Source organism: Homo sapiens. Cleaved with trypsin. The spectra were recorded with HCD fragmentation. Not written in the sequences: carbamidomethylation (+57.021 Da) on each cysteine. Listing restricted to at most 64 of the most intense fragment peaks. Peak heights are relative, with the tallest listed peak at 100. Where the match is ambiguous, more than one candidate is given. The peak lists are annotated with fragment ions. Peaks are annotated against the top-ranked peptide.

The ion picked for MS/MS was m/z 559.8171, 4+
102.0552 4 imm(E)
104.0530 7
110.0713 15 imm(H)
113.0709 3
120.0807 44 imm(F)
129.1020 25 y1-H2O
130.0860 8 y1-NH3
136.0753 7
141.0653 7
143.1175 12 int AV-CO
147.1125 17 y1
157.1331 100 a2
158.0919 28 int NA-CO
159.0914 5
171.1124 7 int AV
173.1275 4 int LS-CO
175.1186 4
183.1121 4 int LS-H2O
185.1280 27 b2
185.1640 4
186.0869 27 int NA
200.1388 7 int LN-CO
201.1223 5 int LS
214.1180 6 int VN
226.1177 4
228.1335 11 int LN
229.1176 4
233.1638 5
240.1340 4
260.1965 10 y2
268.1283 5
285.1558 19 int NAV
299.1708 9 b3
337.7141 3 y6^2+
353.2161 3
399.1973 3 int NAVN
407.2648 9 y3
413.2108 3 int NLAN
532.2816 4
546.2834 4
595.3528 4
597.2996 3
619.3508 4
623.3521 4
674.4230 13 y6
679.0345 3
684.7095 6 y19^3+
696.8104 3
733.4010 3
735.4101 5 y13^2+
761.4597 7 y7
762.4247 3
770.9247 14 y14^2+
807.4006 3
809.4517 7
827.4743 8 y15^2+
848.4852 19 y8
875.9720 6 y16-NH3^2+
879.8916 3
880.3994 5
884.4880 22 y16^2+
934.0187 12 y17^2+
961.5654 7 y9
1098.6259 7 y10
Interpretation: ALNAVNLANKEHLSSPGLFLK [firm]
Modified residues: none
Formula: C101H166N28O29
Theoretical neutral mass: 2235.2376 Da
Precursor error: +0.8 ppm
Protein match: Testis-expressed protein 11 (TEX11, Q8IYF3)
Species: Homo sapiens
Precursor neutral mass: 2235.239 Da
Residues the ladder does not order: A1-L2, N9-E11, P16-L18